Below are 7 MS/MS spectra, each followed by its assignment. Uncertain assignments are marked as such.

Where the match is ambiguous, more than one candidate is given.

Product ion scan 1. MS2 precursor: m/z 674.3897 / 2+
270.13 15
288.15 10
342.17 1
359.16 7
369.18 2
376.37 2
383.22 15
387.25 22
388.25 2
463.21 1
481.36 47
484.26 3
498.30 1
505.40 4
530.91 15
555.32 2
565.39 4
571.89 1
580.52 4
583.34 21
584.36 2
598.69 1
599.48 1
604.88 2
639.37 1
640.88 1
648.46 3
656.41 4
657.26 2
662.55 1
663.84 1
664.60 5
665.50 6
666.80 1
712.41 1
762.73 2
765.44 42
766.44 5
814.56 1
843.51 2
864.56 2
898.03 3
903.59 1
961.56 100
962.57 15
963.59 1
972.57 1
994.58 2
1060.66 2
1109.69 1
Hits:
  STVVPVPYEK(+229.16) | 0.99
Mods: a TMT 6/10/11-plex tag on K10
Explained intensity: 84%
Ions assigned: y1 = 376.37, y2 = 505.40, y4 = 765.44, y5 = 864.56, y6 = 961.56, y6^2 = 481.36, y7 = 1060.66, y7^2 = 530.91, y8^2 = 580.52, b3 = 288.15, b4 = 387.25, b5 = 484.26, b6 = 583.34, b8 = 843.51, b3-H2O = 270.13, b4-H2O = 369.18, b6-H2O = 565.39, a6 = 555.32, parent-H2O^2 = 665.50, b4 isotope = 388.25, b6 isotope = 584.36, y4 isotope = 766.44, y6 isotope = 962.57

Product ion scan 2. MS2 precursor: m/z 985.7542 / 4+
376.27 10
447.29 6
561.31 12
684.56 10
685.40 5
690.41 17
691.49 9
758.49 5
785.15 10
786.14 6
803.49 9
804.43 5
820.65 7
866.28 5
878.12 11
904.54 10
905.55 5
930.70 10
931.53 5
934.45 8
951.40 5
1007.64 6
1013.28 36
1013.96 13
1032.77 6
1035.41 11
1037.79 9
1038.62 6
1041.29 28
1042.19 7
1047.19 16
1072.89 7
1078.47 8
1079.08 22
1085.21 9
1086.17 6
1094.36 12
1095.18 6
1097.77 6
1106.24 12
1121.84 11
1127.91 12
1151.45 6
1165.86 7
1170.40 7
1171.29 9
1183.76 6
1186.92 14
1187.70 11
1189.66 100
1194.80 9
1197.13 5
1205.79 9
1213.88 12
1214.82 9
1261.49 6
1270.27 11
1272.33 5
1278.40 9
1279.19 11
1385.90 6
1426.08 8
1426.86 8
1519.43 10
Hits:
  K(+229.16)EEQEVQATLESEEVDLNAGLHGNWTLENAK(+229.16) | 0.80
  (+229.16)-KEEQEVQATLESEEVDLNAGLHGNWTLENAK(+229.16) | 0.15
Ions assigned under the best match: y1 = 376.27, y2 = 447.29, y3 = 561.31, y4 = 690.41, y5 = 803.49, y6 = 904.54, y9 = 1261.49, y12^2 = 785.15, y13^2 = 820.65, y17^2 = 1041.29, y19^2 = 1170.40, y20^2 = 1213.88, y21^2 = 1278.40, b14^2 = 930.70, b16^2 = 1037.79, b17^2 = 1094.36, b19^2 = 1186.92, b24^2 = 1426.08, b25^3 = 1013.28, b17-H2O^2 = 1085.21, y4 isotope = 691.49, y5 isotope = 804.43, y6 isotope = 905.55

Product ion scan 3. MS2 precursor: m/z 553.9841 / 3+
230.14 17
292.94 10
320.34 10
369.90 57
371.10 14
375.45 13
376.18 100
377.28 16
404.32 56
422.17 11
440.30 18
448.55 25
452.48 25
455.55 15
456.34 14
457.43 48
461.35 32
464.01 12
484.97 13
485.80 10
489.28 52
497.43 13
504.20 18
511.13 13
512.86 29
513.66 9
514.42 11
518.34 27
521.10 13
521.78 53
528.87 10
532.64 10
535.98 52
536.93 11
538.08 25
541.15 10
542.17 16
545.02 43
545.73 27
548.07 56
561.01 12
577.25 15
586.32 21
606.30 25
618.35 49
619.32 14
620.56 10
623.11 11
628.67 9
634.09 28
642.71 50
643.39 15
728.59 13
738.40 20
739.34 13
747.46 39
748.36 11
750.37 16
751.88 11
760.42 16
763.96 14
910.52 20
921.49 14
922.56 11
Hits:
  YK(+229.16)TQYEELK(+229.16) | 0.95
Mods: a TMT 6/10/11-plex tag on K2 and a TMT 6/10/11-plex tag on K9
Explained intensity: 39%
Ions assigned: y1 = 376.18, y2 = 489.28, y3 = 618.35, y4 = 747.46, y5 = 910.52, b4 = 750.37, b5^2 = 457.43, b6^2 = 521.78, b7^2 = 586.32, b8^2 = 642.71, b6-H2O^2 = 512.86, parent-H2O^3 = 548.07, y1 isotope = 377.28, y3 isotope = 619.32, y4 isotope = 748.36

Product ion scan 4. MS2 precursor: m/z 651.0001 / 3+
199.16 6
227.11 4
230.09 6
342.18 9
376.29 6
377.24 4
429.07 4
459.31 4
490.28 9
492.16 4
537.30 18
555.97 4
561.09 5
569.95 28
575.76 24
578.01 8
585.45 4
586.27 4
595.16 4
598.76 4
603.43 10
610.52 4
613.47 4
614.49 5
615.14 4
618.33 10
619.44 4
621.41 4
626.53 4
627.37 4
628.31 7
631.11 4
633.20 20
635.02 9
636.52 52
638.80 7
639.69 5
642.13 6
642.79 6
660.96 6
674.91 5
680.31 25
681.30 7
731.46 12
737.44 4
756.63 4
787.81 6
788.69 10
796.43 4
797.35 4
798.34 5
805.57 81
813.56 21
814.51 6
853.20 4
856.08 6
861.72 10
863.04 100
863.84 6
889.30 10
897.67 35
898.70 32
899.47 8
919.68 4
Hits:
  LLDPEDISVDHPDEK(+229.16) | 0.98
Mods: a TMT 6/10/11-plex tag on K15
Explained intensity: 39%
Ions assigned: y1 = 376.29, y9^2 = 635.02, y12^2 = 805.57, y12^3 = 537.30, y13^2 = 863.04, y13^3 = 575.76, y14^2 = 919.68, b2 = 227.11, b3 = 342.18, b7 = 796.43, b14^2 = 788.69, y3-NH3 = 603.43, a2 = 199.16

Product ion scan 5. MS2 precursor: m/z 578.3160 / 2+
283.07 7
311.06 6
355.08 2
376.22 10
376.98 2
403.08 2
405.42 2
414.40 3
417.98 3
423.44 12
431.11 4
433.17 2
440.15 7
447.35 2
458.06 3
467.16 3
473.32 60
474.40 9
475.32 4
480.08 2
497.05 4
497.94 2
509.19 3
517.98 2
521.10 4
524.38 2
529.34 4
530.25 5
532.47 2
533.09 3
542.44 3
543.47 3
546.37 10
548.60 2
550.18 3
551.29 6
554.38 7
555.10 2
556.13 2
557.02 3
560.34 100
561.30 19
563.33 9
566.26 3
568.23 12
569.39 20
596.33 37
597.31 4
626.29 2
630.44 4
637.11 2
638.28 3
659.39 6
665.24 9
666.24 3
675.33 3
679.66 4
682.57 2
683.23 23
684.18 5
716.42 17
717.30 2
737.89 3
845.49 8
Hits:
  YFEGVSPK(+229.16) | 0.99
Mods: a TMT 6/10/11-plex tag on K8
Explained intensity: 73%
Ions assigned: y1 = 376.22, y2 = 473.32, y3 = 560.34, y4 = 659.39, y5 = 716.42, y6 = 845.49, y6^2 = 423.44, b2 = 311.06, b3 = 440.15, b5 = 596.33, b6 = 683.23, b6-H2O = 665.24, a2 = 283.07, a5 = 568.23, parent-H2O^2 = 569.39, y2 isotope = 474.40, y3 isotope = 561.30, b5 isotope = 597.31, b6-H2O isotope = 666.24, b6 isotope = 684.18, y5 isotope = 717.30

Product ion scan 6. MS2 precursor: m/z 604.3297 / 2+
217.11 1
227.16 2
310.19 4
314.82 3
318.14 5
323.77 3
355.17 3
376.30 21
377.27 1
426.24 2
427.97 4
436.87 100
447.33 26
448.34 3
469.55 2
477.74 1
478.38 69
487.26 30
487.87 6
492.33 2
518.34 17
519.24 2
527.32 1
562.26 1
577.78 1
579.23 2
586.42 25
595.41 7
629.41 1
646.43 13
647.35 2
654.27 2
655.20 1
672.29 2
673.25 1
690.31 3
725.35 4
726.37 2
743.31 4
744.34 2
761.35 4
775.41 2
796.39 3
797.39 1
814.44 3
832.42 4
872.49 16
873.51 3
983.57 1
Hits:
  FSTPEQAAK(+229.16) | 0.99
Mods: a TMT 6/10/11-plex tag on K9
Explained intensity: 81%
Ions assigned: y1 = 376.30, y2 = 447.33, y3 = 518.34, y4 = 646.43, y4^2 = 323.77, y6 = 872.49, y6^2 = 436.87, y7^2 = 487.26, b5 = 562.26, b6 = 690.31, b7 = 761.35, b8 = 832.42, y7-H2O^2 = 478.38, b3-H2O = 318.14, b6-H2O = 672.29, b7-H2O = 743.31, b8-H2O = 814.44, parent-H2O^2 = 595.41, y1 isotope = 377.27, y2 isotope = 448.34, y3 isotope = 519.24, y4 isotope = 647.35, y6 isotope = 873.51

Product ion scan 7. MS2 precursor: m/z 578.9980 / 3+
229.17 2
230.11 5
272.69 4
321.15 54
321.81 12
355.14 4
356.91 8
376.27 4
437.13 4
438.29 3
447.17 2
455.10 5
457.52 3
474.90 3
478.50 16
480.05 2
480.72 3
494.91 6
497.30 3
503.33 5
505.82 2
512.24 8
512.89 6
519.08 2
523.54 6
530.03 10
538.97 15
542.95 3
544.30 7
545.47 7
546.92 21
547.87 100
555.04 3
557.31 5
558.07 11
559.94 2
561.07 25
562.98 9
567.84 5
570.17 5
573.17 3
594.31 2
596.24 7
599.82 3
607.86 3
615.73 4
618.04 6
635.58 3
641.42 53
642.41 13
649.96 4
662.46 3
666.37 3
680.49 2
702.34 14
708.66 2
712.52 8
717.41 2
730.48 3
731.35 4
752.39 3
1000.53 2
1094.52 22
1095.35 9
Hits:
  K(+229.16)YQASSEAPPAK(+229.16) | 0.85
  (+229.16)-KYQASSEAPPAK(+229.16) | 0.05
Mods: a TMT 6/10/11-plex tag on K1 and a TMT 6/10/11-plex tag on K12
Explained intensity: 52%
Ions assigned under the best match: y1 = 376.27, y2 = 447.17, y4 = 641.42, y4^2 = 321.15, y5 = 712.52, y10^2 = 607.86, b7^2 = 512.24, b8 = 1094.52, b8^2 = 547.87, b4-H2O = 702.34, b8-H2O^2 = 538.97, y4 isotope = 642.41, b8 isotope = 1095.35

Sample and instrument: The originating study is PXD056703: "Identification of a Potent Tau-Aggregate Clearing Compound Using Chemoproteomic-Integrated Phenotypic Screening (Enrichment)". The sample under study is from Homo sapiens. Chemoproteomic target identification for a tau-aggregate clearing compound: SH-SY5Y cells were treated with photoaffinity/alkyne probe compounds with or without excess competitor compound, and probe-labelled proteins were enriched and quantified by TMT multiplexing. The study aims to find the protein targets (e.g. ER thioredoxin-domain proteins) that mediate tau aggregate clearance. Conditions of this sample: strain: SH-SY5Y; material: cell lysate; extract: streptavidin enrichment of probe-labelled proteins. Proteins were digested with trypsin. Acquired on Orbitrap Fusion Lumos with CID. The fragment scans are low resolution (about ±0.5 m/z).